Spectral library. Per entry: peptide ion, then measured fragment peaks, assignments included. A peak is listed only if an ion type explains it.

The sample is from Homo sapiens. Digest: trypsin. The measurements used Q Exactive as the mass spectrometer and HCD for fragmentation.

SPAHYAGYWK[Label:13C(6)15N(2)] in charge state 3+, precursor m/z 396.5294
110.0717 ... 0.56 (imm(H))
136.0759 ... 1.00 (imm(Y))
137.1167 ... 0.26 (y1-H2O)
141.1026 ... 0.11 (int(PA-CO))
155.1272 ... 0.25 (y1)
157.0975 ... 0.17 (a2)
159.0918 ... 0.51 (imm(W))
169.0974 ... 0.05 (int(PA))
181.1091 ... 0.06 (int(AH-CO))
185.0927 ... 0.05 (b2)
209.1039 ... 0.19 (int(AH))
273.1354 ... 0.05 (int(HY-CO))
292.1290 ... 0.05 (int(YAG))
301.1307 ... 0.06 (int(HY))
306.1556 ... 0.21 (int(PAH))
324.1786 ... 0.05 (y2-NH3)
341.2068 ... 0.25 (y2)
365.1960 ... 0.04 (a4)
367.5187 ... 0.15 (y9^3+)
372.1677 ... 0.06 (int(AHY))
393.1858 ... 0.05 (b4)
466.7304 ... 0.21 (y7^2+)
469.2172 ... 0.06 (int(PAHY))
502.2458 ... 0.08 (y8^2+)
504.2747 ... 0.05 (y3)
550.7717 ... 0.08 (y9^2+)
561.2906 ... 0.23 (y4)
597.2773 ... 0.07 (int(PAHYAG))
632.3268 ... 0.21 (y5)
795.3962 ... 0.20 (y6)
932.4504 ... 0.04 (y7)
Est. probability: 99%

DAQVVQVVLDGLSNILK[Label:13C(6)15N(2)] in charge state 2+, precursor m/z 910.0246
101.0713 ... 0.74 (imm(Q))
155.1275 ... 0.29 (y1)
159.0768 ... 0.46 (a2)
187.0717 ... 0.97 (b2)
315.1303 ... 0.67 (b3)
414.2037 ... 0.61 (b4)
694.4339 ... 0.36 (y13-H2O^2+)
752.4683 ... 0.51 (y7)
867.5041 ... 0.38 (y8)
980.5789 ... 0.59 (y9)
1079.6614 ... 1.00 (y10)
1178.7051 ... 0.40 (y11)
1405.8400 ... 0.51 (y13)
Est. probability: 99%